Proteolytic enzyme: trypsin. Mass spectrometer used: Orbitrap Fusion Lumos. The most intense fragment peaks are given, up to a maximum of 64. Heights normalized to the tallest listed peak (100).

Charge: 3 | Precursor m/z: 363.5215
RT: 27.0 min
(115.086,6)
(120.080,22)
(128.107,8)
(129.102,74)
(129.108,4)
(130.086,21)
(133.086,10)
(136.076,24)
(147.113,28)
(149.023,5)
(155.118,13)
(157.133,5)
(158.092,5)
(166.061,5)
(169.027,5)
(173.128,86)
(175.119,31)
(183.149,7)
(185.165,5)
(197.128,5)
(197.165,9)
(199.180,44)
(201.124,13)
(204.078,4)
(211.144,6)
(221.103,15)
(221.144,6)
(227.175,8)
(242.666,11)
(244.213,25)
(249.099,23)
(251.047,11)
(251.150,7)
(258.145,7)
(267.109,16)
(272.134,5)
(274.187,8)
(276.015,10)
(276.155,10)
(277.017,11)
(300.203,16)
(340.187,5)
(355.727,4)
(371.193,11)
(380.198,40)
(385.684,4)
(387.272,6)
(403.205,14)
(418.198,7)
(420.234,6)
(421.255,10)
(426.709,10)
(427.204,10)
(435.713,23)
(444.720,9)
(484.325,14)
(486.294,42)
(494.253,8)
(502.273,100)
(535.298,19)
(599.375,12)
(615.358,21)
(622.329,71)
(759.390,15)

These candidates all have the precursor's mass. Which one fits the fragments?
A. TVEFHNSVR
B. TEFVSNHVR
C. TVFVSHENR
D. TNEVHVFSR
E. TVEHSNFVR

Option E: TVEHSNFVR.

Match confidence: 99%
Peak labels:
120.080 → imm. F
158.092 → y1-NH3
173.128 → a2
175.119 → y1
201.124 → b2
274.187 → y2
371.193 → y6-H2O^2
380.198 → y6^2
421.255 → y3
435.713 → y7-H2O^2
444.720 → y7^2
494.253 → y8^2
535.298 → y4
622.329 → y5
759.390 → y6